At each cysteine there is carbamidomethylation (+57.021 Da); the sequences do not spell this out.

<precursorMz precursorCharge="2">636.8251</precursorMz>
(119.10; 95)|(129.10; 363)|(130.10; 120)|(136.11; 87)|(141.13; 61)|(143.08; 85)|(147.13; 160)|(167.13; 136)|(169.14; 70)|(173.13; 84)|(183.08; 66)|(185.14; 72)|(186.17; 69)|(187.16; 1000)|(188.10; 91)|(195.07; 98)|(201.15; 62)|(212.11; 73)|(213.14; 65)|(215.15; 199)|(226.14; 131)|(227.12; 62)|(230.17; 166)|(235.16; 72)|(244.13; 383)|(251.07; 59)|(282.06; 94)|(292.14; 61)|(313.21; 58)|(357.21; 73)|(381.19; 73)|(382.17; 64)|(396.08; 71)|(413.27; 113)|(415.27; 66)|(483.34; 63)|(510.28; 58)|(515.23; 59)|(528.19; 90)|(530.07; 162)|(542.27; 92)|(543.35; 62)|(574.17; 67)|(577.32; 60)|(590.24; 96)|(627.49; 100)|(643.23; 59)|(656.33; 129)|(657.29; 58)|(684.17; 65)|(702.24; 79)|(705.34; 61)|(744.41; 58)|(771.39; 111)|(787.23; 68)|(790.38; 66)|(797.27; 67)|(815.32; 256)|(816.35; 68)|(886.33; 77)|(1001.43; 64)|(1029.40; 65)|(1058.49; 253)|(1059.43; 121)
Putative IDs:
1) TLGDDNN(+0.98)GKIPK | toss-up, 55%
2) TLGDDN(+0.98)NGKIPK | toss-up, 40%
Labelled peaks (best match): 129.10 [y1-H2O], 147.13 [y1], 187.16 [a2], 215.15 [b2], 226.14 [y2-H2O], 244.13 [y2 or a3], 357.21 [y3], 530.07 [y10++], 542.27 [y5], 771.39 [y7], 1029.40 [b10], 1058.49 [y10], 1059.43 [y10 isotope]

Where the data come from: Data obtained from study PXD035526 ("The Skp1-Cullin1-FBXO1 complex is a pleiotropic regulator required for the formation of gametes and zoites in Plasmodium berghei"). The biological material was derived from Plasmodium berghei anka. Fragment tolerance: 0.5 m/z.